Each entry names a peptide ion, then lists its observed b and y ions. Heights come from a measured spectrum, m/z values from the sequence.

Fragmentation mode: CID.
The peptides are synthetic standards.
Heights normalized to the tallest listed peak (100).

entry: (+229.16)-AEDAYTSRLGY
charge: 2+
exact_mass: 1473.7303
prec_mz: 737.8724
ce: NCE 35
mz: [239.103,301.207,352.187,430.250,508.288,545.277,562.283,595.320,616.314,618.825,647.335,696.367,779.377,859.431,880.425,930.468,967.457,1045.495,1174.537]
rel_int: [1,6,1,10,2,90,25,4,12,6,10,6,15,6,9,100,4,13,10]
assignment: ["y2","b1","y3","b2","y4","b3","b8 2+","y5","b4","b9 2+","b10 2+","y6","b5","y7","b6","y8","b7","y9","y10"]

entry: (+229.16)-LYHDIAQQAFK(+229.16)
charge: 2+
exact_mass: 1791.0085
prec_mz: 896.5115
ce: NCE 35
mz: [343.254,376.276,506.318,517.813,523.344,575.327,594.381,599.825,643.377,708.877,722.440,725.388,758.403,850.498,871.488,921.536,942.525,1034.620,1070.583,1149.646,1198.642,1269.679,1286.705,1416.747,1449.769]
rel_int: [20,100,13,27,13,7,20,7,13,13,20,13,80,27,27,33,7,47,13,33,13,7,13,47,13]
assignment: ["b1","y1","b2","y7 2+","y2","y8 2+","y3","b8 2+","b3","b10 2+","y4","y10 2+","b4","y5","b5","y6","b6","y7","b7","y8","b8","b9","y9","b10","y10"]

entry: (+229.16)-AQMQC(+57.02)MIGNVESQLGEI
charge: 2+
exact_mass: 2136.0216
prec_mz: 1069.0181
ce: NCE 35
mz: [301.207,318.166,429.266,431.250,559.309,560.306,646.341,688.365,775.383,848.396,874.452,988.495,1045.516,1092.520,1149.542,1158.600,1263.585,1289.641,1362.653,1449.671,1491.696,1577.730,1578.728,1708.770,1819.870,1836.829,1876.892]
rel_int: [5,5,16,5,2,71,12,11,18,6,99,100,63,10,56,4,42,11,3,24,3,82,23,15,56,8,10]
assignment: ["b1","y3","b2","y4","y5","b3","y6","b4","y7","b5","y8","y9","y10","b7","b8","y11","b9","y12","b10","y13","b11","y14","b12","y15","b14","y16","b15"]

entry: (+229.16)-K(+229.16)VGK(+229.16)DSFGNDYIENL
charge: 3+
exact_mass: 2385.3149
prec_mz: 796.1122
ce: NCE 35
mz: [550.892,608.405,651.921,725.455,743.518,810.987,868.501,950.033,1006.575,1071.096,1128.117,1171.527]
rel_int: [5,81,10,14,10,10,95,86,100,90,29,10]
assignment: ["b4 2+","b5 2+","b6 2+","b7 2+","b3","b9 2+","b10 2+","b11 2+","b12 2+","b13 2+","b14 2+","y10"]

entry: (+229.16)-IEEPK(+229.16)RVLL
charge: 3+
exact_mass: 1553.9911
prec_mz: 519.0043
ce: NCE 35
mz: [245.186,343.254,429.310,472.297,477.837,500.355,528.329,542.358,601.339,606.879]
rel_int: [1,5,3,18,100,3,7,12,37,11]
assignment: ["y2","b1","y5 2+","b2","y6 2+","y4","b5 2+","y7 2+","b3","y8 2+"]

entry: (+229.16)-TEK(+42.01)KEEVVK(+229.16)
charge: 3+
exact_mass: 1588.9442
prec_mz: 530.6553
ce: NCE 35
mz: [352.231,376.276,379.734,416.753,444.255,475.344,508.777,558.311,574.413,607.845,630.366,703.455,758.461,832.498,887.504]
rel_int: [2,50,23,3,21,100,49,52,50,31,1,16,4,9,2]
assignment: ["y4 2+","y1","b4 2+","y5 2+","b5 2+","y2","b6 2+","b7 2+","y3","b8 2+","b3","y4","b4","y5","b5"]